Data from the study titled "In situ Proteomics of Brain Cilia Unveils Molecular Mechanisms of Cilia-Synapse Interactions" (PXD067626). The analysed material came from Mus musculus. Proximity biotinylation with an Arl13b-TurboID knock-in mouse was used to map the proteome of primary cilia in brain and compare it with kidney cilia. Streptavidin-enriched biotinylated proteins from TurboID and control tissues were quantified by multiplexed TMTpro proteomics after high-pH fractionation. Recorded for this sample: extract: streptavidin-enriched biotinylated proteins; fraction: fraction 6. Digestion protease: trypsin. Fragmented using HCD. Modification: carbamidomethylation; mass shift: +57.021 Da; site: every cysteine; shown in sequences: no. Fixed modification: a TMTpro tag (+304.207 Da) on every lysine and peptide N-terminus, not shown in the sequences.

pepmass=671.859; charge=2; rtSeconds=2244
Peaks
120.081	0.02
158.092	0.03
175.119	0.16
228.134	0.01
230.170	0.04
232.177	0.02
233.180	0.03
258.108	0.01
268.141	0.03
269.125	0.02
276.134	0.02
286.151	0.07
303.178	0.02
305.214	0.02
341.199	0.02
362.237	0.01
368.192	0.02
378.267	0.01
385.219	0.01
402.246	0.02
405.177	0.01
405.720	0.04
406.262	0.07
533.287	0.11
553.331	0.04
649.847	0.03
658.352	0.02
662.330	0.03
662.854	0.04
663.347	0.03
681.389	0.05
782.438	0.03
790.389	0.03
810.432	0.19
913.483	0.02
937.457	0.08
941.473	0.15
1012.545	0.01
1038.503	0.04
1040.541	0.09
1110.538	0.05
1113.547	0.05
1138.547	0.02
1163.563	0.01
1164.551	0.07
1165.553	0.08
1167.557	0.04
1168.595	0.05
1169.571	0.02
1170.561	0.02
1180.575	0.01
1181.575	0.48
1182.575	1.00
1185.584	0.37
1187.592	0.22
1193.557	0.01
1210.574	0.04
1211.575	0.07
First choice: TFQEMVQR - 0.99
Modified residues: only the fixed ones | Calculated monoisotopic mass: 1341.7036 Da | From protein: Anaphase-promoting complex subunit 2 (Anapc2, Q8BZQ7) | Protein positions: 183-190 | Precursor neutral mass: 1341.703 Da | Order taken from the database: none
Peak identities:
175.119: y1
303.178: y2
402.246: y3
533.287: y4
662.330: y5
790.389: y6
937.457: y7
406.262: b1
553.331: b2
681.389: b3
810.432: b4
941.473: b5
1040.541: b6
1168.595: b7
158.092: y1-17
286.151: y2-17
385.219: y3-17
378.267: a1
782.438: a4
913.483: a5
1012.545: a6
662.854: prec-18^2
663.347: prec-17^2
405.177: internal-FQE
120.081: immonium F
305.214: cleaved tag